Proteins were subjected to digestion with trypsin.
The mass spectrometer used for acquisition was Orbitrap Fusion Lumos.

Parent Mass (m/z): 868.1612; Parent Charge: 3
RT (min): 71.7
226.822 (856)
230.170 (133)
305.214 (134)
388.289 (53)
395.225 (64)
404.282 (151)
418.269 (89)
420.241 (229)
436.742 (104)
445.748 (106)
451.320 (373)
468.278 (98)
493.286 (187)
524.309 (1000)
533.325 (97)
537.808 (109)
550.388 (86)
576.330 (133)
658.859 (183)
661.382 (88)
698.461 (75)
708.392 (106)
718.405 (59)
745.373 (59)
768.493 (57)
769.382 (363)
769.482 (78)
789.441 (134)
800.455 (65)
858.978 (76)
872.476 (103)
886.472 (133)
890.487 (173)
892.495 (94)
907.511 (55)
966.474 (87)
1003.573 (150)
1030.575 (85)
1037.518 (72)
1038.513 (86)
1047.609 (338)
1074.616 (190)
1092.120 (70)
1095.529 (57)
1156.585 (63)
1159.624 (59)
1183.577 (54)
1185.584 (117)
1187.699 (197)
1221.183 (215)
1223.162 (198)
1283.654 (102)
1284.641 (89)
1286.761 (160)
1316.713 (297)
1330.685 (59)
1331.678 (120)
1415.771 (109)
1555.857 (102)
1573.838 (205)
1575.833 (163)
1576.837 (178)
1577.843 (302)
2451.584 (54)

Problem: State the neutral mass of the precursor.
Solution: Taking the proton mass 1.00728 off the m/z and then multiplying by 3 gives 2601.462 Da.

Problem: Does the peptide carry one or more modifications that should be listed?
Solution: Yes, modified as follows: a TMTpro tag on the N-terminus and a TMTpro tag on K19.

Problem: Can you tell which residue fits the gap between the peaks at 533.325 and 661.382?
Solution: The separation is 128.057, consistent with glutamine (Q) at residue mass 128.059.

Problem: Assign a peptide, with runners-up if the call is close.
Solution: [+304.2071]-DLQGATLAIVPGDPDRVEK[+304.2071] (0.98)

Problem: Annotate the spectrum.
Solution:
| m/z | ion |
|---|---|
| 451.320 | y1 |
| 418.269 | y4²⁺ |
| 1047.609 | y6 |
| 524.309 | y6²⁺ |
| 1316.713 | y9 |
| 658.859 | y9²⁺ |
| 1415.771 | y10 |
| 708.392 | y10²⁺ |
| 800.455 | y12²⁺ |
| 907.511 | y14²⁺ |
| 1092.120 | y18²⁺ |
| 420.241 | b1 |
| 533.325 | b2 |
| 661.382 | b3 |
| 718.405 | b4 |
| 789.441 | b5 |
| 890.487 | b6 |
| 1003.573 | b7 |
| 1074.616 | b8 |
| 1187.699 | b9 |
| 1286.761 | b10 |
| 1555.857 | b13 |
| 1030.575 | y6-NH3 |
| 872.476 | b6-H2O |
| 305.214 | whole tag |

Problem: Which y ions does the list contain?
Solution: y1, y4, y6, y9, y10, y12, y14 and y18.

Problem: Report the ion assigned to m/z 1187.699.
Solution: At m/z 1187.699 the ion is b9, which denotes the first 9 residues (DLQGATLAI), charge 1+.

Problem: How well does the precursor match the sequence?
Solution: Computed m/z 868.1614, giving -0.2 ppm error.

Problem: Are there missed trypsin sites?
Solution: The enzyme failed to cut after R16, giving a count of 1.